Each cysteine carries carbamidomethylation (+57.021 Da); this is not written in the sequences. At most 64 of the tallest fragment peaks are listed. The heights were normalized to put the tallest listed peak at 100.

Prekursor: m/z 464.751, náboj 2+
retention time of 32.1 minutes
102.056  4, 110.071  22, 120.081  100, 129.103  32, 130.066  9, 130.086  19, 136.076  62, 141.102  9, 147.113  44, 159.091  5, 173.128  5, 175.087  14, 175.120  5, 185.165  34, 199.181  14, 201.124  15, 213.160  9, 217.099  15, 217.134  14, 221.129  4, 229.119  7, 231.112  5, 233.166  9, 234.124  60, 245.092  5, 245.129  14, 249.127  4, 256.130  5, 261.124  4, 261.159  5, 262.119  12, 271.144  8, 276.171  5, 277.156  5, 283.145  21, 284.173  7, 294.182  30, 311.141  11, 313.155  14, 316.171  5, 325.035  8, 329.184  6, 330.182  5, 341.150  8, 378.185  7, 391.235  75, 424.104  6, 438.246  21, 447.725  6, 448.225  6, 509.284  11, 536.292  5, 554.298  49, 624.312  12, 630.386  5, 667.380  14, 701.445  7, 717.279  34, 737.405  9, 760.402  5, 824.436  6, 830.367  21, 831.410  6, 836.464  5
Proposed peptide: NFIYPFK (almost certain)
Calculated monoisotopic mass: 927.4854 Da
Intensity explained: 56%
Bonds covered: 5 of 6
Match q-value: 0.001
Observed mass: 927.487 Da
Residues the ladder does not order: N1-F2
Assignments:
102.056  4 [none], 110.071  22 [none], 120.081  100 [F immonium], 129.103  32 [y(1)-18], 130.066  9 [none], 130.086  19 [y(1)-17], 136.076  62 [Y immonium], 141.102  9 [none], 147.113  44 [y(1)], 159.091  5 [none], 173.128  5 [none], 175.087  14 [none], 175.120  5 [none], 185.165  34 [none], 199.181  14 [none], 201.124  15 [none], 213.160  9 [none], 217.099  15 [none], 217.134  14 [internal PF-28], 221.129  4 [none], 229.119  7 [none], 231.112  5 [none], 233.166  9 [internal FI-28], 234.124  60 [a(2)], 245.092  5 [b(2)-17], 245.129  14 [internal PF], 249.127  4 [none], 256.130  5 [none], 261.124  4 [internal YP], 261.159  5 [internal FI], 262.119  12 [b(2)], 271.144  8 [none], 276.171  5 [y(2)-18], 277.156  5 [y(2)-17], 283.145  21 [none], 284.173  7 [none], 294.182  30 [y(2)], 311.141  11 [none], 313.155  14 [none], 316.171  5 [none], 325.035  8 [none], 329.184  6 [none], 330.182  5 [none], 341.150  8 [none], 378.185  7 [none], 391.235  75 [y(3)], 424.104  6 [none], 438.246  21 [none], 447.725  6 [none], 448.225  6 [none], 509.284  11 [none], 536.292  5 [y(4)-18], 554.298  49 [y(4)], 624.312  12 [none], 630.386  5 [none], 667.380  14 [y(5)], 701.445  7 [none], 717.279  34 [none], 737.405  9 [none], 760.402  5 [none], 824.436  6 [none], 830.367  21 [none], 831.410  6 [none], 836.464  5 [none]
Looks chimeric with: YFFTVIDAPGHK, charge 3, m/z 465.58; its peaks: 284.173 is y(2); 311.141 is b(2); 438.246 is y(4); 509.284 is y(5); 624.312 is y(6); 836.464 is y(8)

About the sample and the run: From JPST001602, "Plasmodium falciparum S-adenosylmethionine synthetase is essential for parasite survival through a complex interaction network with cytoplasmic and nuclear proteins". Sample details: organism: Plasmodium falciparum; strain: NF54; extract: streptavidin pull-down of biotinylated proteins; method: nanoLC-MS/MS Orbitrap Exploris 480 DDA positive mode. The proteins underwent trypsin digestion. How were the ions fragmented? By HCD.